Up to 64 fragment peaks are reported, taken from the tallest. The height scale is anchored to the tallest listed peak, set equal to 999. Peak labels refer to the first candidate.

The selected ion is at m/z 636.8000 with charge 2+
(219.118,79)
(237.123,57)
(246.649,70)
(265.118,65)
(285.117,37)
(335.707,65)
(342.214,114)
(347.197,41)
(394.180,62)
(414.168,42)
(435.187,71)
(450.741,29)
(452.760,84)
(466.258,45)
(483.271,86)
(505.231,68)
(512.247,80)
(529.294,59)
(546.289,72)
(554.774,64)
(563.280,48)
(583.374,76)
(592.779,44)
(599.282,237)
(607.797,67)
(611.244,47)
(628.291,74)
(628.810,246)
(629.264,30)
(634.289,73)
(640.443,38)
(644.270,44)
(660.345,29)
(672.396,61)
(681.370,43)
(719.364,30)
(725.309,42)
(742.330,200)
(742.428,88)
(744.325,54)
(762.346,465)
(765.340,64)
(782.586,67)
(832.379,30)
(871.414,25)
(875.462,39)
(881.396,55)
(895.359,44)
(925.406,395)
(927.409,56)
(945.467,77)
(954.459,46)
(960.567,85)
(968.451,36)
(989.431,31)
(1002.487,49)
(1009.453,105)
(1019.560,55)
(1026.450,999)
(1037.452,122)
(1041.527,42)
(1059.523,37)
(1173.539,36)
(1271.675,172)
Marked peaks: {"y2 +HE": 285.117, "y4 +NI": 512.247, "y5 +S": 599.282, "y6 +Y": 762.346, "y7 +Y": 925.406, "y8 +T": 1026.450, "y9 +F": 1173.539, "b9++": 563.280, "y6-H2O": 744.325, "precursor-NH3++": 628.291, "int TY-CO": 237.123, "int TY": 265.118, "int YYS": 414.168}
Possible peptides:
- VFTYYSNIHE, 0.99
Formula: C60H81N13O18
Monoisotopic mass: 1271.5823 Da
Matched intensity: 43%
Backbone bonds with an ion: 8 of 9
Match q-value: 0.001
Neutral mass: 1271.585 Da
Order not shown by the fragments: N7-I8

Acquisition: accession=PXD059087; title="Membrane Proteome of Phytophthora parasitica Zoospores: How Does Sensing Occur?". organism=Phytophthora nicotianae. Sample details: material: zoospore flagella membrane fraction; time: zoospore stage; medium: V8 liquid medium, then 2% water agar for 7 days, zoospores released in water; extract: membrane-enriched (Mem-PER), SDS-PAGE gel band in-gel tryptic digest. Proteolysis was carried out with trypsin. Acquisition was done on timsTOF Pro.